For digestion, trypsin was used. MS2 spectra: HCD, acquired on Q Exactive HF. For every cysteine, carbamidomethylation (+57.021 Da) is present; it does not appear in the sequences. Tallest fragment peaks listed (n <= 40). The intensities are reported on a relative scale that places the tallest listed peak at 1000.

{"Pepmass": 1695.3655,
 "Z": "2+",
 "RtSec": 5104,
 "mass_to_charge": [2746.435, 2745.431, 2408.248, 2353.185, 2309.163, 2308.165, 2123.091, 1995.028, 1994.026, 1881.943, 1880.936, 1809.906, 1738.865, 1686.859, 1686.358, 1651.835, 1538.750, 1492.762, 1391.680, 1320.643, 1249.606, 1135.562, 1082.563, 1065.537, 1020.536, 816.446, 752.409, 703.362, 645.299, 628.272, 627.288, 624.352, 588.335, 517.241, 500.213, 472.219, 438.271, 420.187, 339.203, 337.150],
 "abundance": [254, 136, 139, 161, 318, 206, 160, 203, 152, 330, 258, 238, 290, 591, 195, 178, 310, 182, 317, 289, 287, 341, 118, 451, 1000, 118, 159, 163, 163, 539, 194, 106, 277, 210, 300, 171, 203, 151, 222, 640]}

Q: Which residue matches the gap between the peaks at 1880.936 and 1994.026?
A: A residue mass of 113.084, that of leucine or isoleucine (L/I), matches the observed gap of 113.090.

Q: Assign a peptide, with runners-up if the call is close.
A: QPQYQPLQVWQLAASLFAANN(+0.98)GFLDNVEVK, probability 99%

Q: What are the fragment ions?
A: 337.15 (b3-NH3), 339.20 (int QPL), 420.19 (int QYQ), 438.27 (int PLQV), 500.21 (b4-NH3), 517.24 (b4), 588.34 (y5), 624.35 (int PLQVW), 627.29 (b5-H2O), 628.27 (b5-NH3), 645.30 (b5), 703.36 (y6), 752.41 (int PLQVWQ), 816.45 (y7), 1020.54 (y9), 1065.54 (b9-NH3), 1082.56 (b9), 1135.56 (y10), 1249.61 (y11), 1320.64 (y12), 1391.68 (y13), 1492.76 (b12-NH3), 1538.75 (y14), 1686.36 (precursor-H2O²⁺), 1686.86 (precursor-NH3²⁺), 1809.91 (y17), 1880.94 (y18), 1881.94 (y18 iso1), 1994.03 (y19), 1995.03 (y19 iso1), 2123.09 (b19-H2O), 2308.17 (y21), 2309.16 (y21 iso1), 2745.43 (y25), 2746.44 (y25 iso1)

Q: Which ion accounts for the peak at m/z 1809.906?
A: mz=1809.906; ion=y17; description=the last 17 residues (ASLFAANNGFLDNVEVK), charge 1+